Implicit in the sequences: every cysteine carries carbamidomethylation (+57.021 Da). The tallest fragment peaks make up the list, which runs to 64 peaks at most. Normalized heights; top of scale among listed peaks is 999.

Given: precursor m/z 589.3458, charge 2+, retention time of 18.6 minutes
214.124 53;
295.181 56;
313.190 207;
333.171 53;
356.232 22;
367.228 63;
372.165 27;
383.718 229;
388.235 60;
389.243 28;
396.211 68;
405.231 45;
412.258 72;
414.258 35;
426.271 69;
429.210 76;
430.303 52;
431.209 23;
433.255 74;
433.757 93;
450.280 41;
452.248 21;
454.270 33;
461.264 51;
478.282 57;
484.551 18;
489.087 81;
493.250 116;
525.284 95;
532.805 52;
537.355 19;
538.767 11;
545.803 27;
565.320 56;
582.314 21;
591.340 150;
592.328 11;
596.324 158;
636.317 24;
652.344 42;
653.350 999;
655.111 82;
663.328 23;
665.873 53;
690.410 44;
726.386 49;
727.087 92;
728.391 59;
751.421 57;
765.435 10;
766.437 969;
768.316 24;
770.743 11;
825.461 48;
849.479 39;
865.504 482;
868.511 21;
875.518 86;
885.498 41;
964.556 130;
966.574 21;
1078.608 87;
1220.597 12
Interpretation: VNVVLGAHNVR
Assignment confidence: confident, 99%
Modified residues: none | Monoisotopic mass: 1176.6727 Da | Error: +3.7 ppm | Source protein: Myeloblastin (PRTN3, P24158) | Protein positions: 81-91 | Taxon: Homo sapiens | Residues whose order the peaks leave open: N9-R11
Fragment matches: {"y3": 388.235, "y4": 525.284, "y5": 596.324, "y6": 653.350, "y7": 766.437, "y7(2+)": 383.718, "y8": 865.504, "y8(2+)": 433.255, "y9": 964.556, "y10": 1078.608, "b3": 313.190, "b4": 412.258, "y6-NH3": 636.317, "b3-H2O": 295.181, "int(NVVL)": 426.271}

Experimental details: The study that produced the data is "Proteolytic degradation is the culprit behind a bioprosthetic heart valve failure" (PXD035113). The origin of the sample is Homo sapiens. Proteolysis: trypsin. Which instrument? maXis.